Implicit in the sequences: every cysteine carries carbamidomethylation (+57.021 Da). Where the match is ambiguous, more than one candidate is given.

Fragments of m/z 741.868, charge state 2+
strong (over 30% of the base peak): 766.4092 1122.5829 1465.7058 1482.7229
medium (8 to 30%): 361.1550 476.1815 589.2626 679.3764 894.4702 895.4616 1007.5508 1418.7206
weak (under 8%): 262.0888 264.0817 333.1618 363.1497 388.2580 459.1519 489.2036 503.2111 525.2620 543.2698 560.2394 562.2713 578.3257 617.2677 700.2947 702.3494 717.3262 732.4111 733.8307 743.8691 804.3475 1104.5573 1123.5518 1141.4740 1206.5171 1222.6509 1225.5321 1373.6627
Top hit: M(+15.99)NVDLQSTW(+3.99)QLK
Confidence in the match: fairly confident
Alternative assignments: none close
Molecular formula: C63H103N17O22S
Calculated mass: 1481.7184 Da
Matched intensity: 74%
Annotation:
ion	m/z
y3	388.2580
y4	578.3257
y5	679.3764
y6	766.4092
y7	894.4702
y8	1007.5508
y9	1122.5829
b2	262.0888
b3	361.1550
b4	476.1815
b5	589.2626
b6	717.3262
b7	804.3475
y9-H2O	1104.5573
b4-NH3	459.1519
b6-NH3	700.2947
b10-NH3	1206.5171
a3	333.1618
precursor	1482.7229

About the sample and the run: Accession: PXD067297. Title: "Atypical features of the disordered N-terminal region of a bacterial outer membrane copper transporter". Origin (species): Caulobacter vibrioides NA1000. Experimental condition: strain: NA1000; medium: PYE. The protease used was trypsin. The peptides were measured on timsTOF Pro.